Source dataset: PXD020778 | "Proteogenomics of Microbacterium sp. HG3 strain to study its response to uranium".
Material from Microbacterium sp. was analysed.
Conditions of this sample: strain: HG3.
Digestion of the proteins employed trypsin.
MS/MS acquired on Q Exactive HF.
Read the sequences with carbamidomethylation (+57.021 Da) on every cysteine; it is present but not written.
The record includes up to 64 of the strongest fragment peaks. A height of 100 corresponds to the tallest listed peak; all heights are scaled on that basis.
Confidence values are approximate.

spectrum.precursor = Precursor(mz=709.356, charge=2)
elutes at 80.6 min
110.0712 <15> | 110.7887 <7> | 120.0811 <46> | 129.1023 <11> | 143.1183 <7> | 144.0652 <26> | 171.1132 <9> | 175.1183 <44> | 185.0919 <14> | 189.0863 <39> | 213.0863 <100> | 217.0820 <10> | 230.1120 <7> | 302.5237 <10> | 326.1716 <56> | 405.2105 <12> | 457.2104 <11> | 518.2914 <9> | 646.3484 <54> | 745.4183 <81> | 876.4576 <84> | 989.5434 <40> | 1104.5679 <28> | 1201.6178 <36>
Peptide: DTPDLMVQLTER 99%
PTMs: none; Elemental formula: C59H100N16O22S; Neutral mass: 1416.697 Da
Assignments:
110.0712 <15> (n/a) | 110.7887 <7> (n/a) | 120.0811 <46> (n/a) | 129.1023 <11> (n/a) | 143.1183 <7> (n/a) | 144.0652 <26> (n/a) | 171.1132 <9> (n/a) | 175.1183 <44> (y1) | 185.0919 <14> (int PD-CO) | 189.0863 <39> (a2) | 213.0863 <100> (int PD) | 217.0820 <10> (b2) | 230.1120 <7> (n/a) | 302.5237 <10> (n/a) | 326.1716 <56> (int PDL) | 405.2105 <12> (y3) | 457.2104 <11> (int PDLM) | 518.2914 <9> (y4) | 646.3484 <54> (y5) | 745.4183 <81> (y6) | 876.4576 <84> (y7) | 989.5434 <40> (y8) | 1104.5679 <28> (y9) | 1201.6178 <36> (y10)